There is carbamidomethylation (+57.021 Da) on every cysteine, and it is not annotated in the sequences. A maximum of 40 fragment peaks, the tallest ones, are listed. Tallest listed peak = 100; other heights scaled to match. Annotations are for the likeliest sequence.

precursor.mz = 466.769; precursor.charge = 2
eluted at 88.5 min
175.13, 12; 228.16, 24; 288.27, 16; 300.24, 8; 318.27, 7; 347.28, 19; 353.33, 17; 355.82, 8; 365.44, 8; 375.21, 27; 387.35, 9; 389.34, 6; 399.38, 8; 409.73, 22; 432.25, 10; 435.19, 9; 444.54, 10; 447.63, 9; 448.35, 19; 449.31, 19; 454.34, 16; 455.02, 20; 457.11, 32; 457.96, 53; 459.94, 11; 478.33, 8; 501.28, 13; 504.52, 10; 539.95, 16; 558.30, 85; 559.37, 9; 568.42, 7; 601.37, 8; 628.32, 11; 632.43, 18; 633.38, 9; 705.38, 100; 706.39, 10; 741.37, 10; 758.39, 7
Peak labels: y1 at 175.13 | b3 at 228.16 | y2 at 288.27 | y6^2 at 353.33 | b4 at 375.21 | y3 at 387.35 | y7^2 at 409.73 | b5 at 432.25 | precursor-H2O^2 at 457.96 | y4 at 501.28 | y5 at 558.30 | y5 isotope at 559.37 | b7-NH3 at 628.32 | y6 at 705.38 | y6 isotope at 706.39 | b8-NH3 at 741.37 | b8 at 758.39
Putative peptide: GGIFGNVLR, 99%
Molecular formula: C42H69N13O11 | Share of listed intensity explained: 61% | Bonds covered: 7 of 8 | Neutral mass: 931.523 Da

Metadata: The biological source of the sample is Magallana gigas. Sample conditions: material: gill mitochondria; extract: phosphoprotein-enriched mitochondrial proteins. Digest: trypsin. Fragmentation method: CID. Fragments were measured at unit resolution, so match them within 0.5 m/z.